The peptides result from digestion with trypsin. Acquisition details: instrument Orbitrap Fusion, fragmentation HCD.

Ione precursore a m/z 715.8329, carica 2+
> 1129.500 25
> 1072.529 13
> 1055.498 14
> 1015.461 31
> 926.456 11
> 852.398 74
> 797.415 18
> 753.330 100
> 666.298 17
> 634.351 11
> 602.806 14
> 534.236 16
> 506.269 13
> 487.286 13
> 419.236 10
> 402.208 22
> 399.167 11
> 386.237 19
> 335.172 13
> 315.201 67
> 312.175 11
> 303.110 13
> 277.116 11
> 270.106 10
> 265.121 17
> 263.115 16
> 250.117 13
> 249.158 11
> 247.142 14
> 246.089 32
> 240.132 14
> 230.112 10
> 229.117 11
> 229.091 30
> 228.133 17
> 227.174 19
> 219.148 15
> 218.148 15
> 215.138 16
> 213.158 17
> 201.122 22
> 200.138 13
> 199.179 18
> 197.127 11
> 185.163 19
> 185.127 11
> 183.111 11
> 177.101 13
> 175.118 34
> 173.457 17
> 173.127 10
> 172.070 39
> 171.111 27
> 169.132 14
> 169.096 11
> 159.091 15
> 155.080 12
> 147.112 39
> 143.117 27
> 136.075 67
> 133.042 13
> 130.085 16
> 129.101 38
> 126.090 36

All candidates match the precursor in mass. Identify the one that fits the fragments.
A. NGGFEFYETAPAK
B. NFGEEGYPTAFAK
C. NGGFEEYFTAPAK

Option C. Series b and y, matched ions: 9 for A, 4 for B and 11 for C.

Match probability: 0.99
Peaks accounted for:
  136.075 Y immonium
  315.201 y(3)
  147.112 y(1)
  172.070 b(2)
  129.101 y(1)-H2O
  229.091 b(3)
  201.122 y(2)-NH3
  386.237 y(4)
  797.415 y(7)
  130.085 y(1)-NH3
  218.148 y(2)
  1055.498 y(9)
  240.132 APA internal
  487.286 y(5)
  200.138 y(2)-H2O
  634.351 y(6)
  926.456 y(8)